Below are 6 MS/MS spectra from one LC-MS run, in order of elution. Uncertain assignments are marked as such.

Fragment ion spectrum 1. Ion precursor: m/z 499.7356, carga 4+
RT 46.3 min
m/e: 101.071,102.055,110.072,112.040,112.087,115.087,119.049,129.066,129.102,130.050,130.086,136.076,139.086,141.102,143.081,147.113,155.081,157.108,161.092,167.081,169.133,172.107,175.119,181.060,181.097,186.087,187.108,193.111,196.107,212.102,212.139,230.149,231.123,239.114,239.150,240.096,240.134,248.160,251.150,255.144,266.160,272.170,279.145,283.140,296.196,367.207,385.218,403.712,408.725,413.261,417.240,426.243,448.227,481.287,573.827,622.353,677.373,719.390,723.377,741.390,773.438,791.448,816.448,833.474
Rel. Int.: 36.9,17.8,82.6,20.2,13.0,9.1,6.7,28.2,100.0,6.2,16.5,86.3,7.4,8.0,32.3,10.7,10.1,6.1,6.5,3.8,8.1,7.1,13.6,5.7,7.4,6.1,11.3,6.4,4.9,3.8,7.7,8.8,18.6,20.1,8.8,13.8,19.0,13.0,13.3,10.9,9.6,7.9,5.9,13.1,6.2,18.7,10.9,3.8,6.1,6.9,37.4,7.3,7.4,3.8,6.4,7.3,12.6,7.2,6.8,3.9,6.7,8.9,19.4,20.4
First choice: TSSKHKEDVY(+79.97)ENLHTK 40%; else TSS(+79.97)KHKEDVYENLHTK 20%; else TS(+79.97)SKHKEDVYENLHTK 20%; else T(+79.97)SSKHKEDVYENLHTK 5%
The peaks do not settle the modification site.
Protein match: Tyrosine-protein phosphatase non-receptor type 6 (PTPN6, P29350) | Position in protein: 555-570 | Taxon: Homo sapiens
Matched peaks, assuming the first: 129.102 (y1-H2O), 136.076 (Y immonium), 110.072 (H immonium), 367.207 (y3-H2O), 102.055 (E immonium), 130.086 (y1-NH3), 248.160 (y2), 385.218 (y3), 147.113 (y1), 230.149 (y2-H2O), 181.097 (b5+++), 723.377 (y6-H2O), 161.092 (a2), 193.111 (y3++), 741.390 (y6), 481.287 (internal SKHK)

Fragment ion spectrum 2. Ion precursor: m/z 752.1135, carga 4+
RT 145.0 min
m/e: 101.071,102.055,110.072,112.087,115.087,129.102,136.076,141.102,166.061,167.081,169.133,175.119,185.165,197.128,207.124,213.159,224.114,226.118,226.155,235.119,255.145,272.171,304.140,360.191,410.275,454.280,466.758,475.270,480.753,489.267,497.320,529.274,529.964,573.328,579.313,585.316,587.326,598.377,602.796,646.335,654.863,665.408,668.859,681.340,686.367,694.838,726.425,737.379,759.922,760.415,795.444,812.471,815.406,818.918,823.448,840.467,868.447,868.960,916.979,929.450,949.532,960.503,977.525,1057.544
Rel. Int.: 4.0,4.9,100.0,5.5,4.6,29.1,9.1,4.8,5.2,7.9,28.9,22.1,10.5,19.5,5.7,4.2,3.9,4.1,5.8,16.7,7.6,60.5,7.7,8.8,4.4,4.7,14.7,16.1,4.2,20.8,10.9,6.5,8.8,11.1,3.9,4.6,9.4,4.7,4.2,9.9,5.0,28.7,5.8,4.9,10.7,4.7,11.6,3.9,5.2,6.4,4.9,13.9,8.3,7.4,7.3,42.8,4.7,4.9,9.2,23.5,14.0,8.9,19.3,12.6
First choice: RIQLSQNHPVYIS(+79.97)PHKNETMLS(+79.97)PR 98%
Mass error: +3.5 ppm | Protein match: Retinoblastoma-like protein 2 (RBL2, Q08999) | Position in protein: 1047-1070 | Taxon: Homo sapiens | Residues the ladder does not order: R1-Q6, P9-V10, I12-S22
Matched peaks: 110.072 (H immonium), 272.171 (y2), 840.467 (b7), 169.133 (internal PV-CO), 929.450 (y8-H3PO4), 175.119 (y1), 489.267 (b8++), 197.128 (internal PV), 977.525 (b8), 235.119 (internal HP), 949.532 (a8), 812.471 (a7), 1057.544 (b9-NH3), 726.425 (b6), 686.367 (y6-H3PO4), 646.335 (y11-H3PO4++), 587.326 (b10++), 136.076 (Y immonium), 960.503 (b8-NH3), 360.191 (internal PVY), 815.406 (y7-H3PO4), 255.145 (y2-NH3), 823.448 (b7-NH3), 668.859 (b11++), 207.124 (internal HP-CO), 112.087 (R-NH3 immonium), 102.055 (E immonium), 454.280 (y4-H3PO4), 585.316 (y5-H3PO4), 480.753 (b8-NH3++), 101.071 (Q immonium)

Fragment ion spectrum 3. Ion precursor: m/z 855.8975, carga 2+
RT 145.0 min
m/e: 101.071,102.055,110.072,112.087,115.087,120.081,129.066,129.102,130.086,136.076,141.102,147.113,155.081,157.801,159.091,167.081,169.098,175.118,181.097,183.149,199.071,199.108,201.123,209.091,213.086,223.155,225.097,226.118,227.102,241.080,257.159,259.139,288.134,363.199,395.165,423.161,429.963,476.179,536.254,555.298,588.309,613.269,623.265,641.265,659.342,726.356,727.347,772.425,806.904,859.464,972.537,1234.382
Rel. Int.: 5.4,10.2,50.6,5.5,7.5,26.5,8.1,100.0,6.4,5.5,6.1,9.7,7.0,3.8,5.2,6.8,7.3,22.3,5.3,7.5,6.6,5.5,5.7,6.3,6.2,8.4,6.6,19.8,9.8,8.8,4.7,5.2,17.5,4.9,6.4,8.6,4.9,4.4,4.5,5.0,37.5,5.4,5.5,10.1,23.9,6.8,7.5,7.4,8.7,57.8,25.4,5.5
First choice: AFSES(+79.97)HISLAPQSTR 50%; else AFS(+79.97)ESHISLAPQSTR 45%
The peaks do not settle the modification site.
Protein match: Protein Shroom4 (SHROOM4, Q9ULL8) | Position in protein: 1057-1071 | Taxon: Homo sapiens
Matched peaks, assuming the first: 859.464 (y8), 110.072 (H immonium), 588.309 (y5), 120.081 (F immonium), 972.537 (y9), 659.342 (y6), 175.118 (y1), 226.118 (internal PQ), 288.134 (b3-H2O), 102.055 (E immonium), 641.265 (b6-H3PO4), 806.904 (precursor-H3PO4++), 772.425 (y7), 169.098 (internal AP), 141.102 (internal AP-CO), 201.123 (internal IS), 112.087 (R-NH3 immonium), 101.071 (Q immonium), 259.139 (y2-NH3), 555.298 (y10++), 363.199 (y3)

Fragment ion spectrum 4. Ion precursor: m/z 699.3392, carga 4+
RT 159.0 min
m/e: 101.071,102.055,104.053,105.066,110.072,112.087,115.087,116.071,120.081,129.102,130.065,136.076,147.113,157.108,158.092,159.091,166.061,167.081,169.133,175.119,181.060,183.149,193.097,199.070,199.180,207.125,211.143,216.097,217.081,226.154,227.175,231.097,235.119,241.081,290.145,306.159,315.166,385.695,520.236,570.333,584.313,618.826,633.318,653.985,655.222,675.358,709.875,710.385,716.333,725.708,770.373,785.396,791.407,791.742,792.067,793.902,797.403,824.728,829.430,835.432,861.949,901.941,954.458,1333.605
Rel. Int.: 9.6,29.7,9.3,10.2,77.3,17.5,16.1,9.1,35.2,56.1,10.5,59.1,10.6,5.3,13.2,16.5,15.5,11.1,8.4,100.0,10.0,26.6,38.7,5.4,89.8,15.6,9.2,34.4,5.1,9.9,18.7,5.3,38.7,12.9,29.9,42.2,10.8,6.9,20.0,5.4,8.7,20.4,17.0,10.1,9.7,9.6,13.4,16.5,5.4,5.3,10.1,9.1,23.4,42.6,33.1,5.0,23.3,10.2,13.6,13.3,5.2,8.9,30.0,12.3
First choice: LLS(+79.97)QVVRPQESRSLS(+79.97)PSHLTEDR 40%; else LLSQVVRPQES(+79.97)RSLS(+79.97)PSHLTEDR 15%; else LLSQVVRPQESRS(+79.97)LS(+79.97)PSHLTEDR 10%; else LLS(+79.97)QVVRPQESRS(+79.97)LSPSHLTEDR 10%
The peaks do not settle the modification site.
Matched peaks, assuming the first: 175.119 (y1), 199.180 (a2), 110.072 (H immonium), 954.458 (y8), 290.145 (y2), 102.055 (E immonium), 520.236 (y4), 227.175 (b2), 112.087 (R-NH3 immonium), 633.318 (y5), 158.092 (y1-NH3), 770.373 (y6), 101.071 (Q immonium), 385.695 (y6++), 157.108 (y1-H2O)

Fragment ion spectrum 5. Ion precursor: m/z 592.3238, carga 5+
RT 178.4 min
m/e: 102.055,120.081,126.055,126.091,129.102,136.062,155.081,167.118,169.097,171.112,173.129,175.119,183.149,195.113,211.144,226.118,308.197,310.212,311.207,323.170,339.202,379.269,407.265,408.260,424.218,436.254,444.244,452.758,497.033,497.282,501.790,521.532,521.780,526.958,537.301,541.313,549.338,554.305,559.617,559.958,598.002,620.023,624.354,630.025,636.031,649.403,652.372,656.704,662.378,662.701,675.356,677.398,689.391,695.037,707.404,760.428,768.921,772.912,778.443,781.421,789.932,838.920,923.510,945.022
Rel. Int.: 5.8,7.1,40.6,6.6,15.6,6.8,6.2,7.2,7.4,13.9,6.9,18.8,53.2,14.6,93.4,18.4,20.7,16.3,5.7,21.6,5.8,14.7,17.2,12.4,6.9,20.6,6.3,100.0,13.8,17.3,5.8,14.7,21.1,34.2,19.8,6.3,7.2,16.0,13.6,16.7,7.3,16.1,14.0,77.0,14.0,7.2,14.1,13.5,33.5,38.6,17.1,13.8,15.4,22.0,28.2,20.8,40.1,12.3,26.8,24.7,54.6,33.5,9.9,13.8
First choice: TPPGALLGAPPPLVPAPRPSS(+79.97)PPRGPGPAR 70%; else TPPGALLGAPPPLVPAPRPS(+79.97)SPPRGPGPAR 20%
The peaks do not settle the modification site.
Protein match: Probable fibrosin-1 (FBRS, Q9HAH7) | Position in protein: 428-457 | Taxon: Homo sapiens
Matched peaks, assuming the first: 452.758 (y9++), 789.932 (y16-H3PO4++), 838.920 (y16++), 707.404 (b8), 778.443 (b9), 695.037 (y20+++), 323.170 (internal PPGA), 760.428 (b9-H2O), 308.197 (internal PPL), 436.254 (internal PPGAL), 537.301 (b6), 175.119 (y1), 226.118 (internal PGA), 497.282 (y5), 407.265 (internal PPLV), 310.212 (internal PLV), 554.305 (y6), 689.391 (b8-H2O), 171.112 (a2), 559.617 (y16+++), 549.338 (internal PPGALL), 424.218 (b5), 444.244 (y9-NH3++), 339.202 (internal PGAL)

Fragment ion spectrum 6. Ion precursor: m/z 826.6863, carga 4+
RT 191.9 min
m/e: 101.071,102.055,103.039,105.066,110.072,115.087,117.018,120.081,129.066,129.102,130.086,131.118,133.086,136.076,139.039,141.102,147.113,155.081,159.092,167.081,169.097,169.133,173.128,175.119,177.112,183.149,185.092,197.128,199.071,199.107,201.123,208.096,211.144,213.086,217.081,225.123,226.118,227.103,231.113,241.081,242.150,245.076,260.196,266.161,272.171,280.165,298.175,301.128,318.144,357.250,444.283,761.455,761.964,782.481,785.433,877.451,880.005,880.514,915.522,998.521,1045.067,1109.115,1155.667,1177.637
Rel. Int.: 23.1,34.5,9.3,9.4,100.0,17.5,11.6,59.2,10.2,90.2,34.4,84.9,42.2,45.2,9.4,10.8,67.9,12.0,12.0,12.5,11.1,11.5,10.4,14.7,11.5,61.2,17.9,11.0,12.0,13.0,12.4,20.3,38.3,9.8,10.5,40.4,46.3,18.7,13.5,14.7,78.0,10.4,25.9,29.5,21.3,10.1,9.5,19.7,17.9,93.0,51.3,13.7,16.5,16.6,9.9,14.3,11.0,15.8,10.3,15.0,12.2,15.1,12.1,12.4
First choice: IQFTSLYHKEEAPAS(+79.97)PLRPLYPQISPLK 70%; else IQFTS(+79.97)LYHKEEAPASPLRPLYPQISPLK 10%; else IQFT(+79.97)SLYHKEEAPASPLRPLYPQISPLK 5%
The peaks do not settle the modification site.
Protein match: Forkhead box protein K1 (FOXK1, P85037) | Position in protein: 199-226 | Taxon: Homo sapiens
Matched peaks, assuming the first: 110.072 (H immonium), 357.250 (y3), 129.102 (y1-H2O), 242.150 (b2), 147.113 (y1), 183.149 (internal PL-CO), 120.081 (F immonium), 444.283 (y4), 226.118 (internal PQ), 136.076 (Y immonium), 225.123 (b2-NH3), 211.144 (internal PL), 102.055 (E immonium), 130.086 (y1-NH3), 266.161 (internal HK), 260.196 (y2), 101.071 (Q immonium), 301.128 (internal YH), 185.092 (internal SP), 782.481 (y7), 761.964 (y13++ isotope), 880.514 (y16-H3PO4++ isotope), 761.455 (y13++), 167.081 (internal SP-H2O), 201.123 (internal SL), 1155.667 (y10), 169.097 (internal AP), 880.005 (y16-H3PO4++), 141.102 (internal AP-CO), 173.128 (internal SL-CO), 915.522 (y17-H3PO4++), 280.165 (internal ISP-H2O), 298.175 (internal ISP)

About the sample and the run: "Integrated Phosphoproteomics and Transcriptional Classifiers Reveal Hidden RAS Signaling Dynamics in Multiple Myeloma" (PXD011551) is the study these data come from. In terms of species, the sample is from Homo sapiens. Cells lysed in guanidine HCl, trypsin digested, desalted on C18, phosphopeptides enriched by Fe3+-IMAC; nanoLC 3.5 h gradient on C18, Q Exactive Plus, data-dependent HCD, label-free. Sample conditions: health: multiple myeloma; strain: MM.1S; extract: phosphopeptide enrichment (Fe3+-IMAC). The digest was prepared with trypsin. Run on Q Exactive Plus, fragmented with HCD.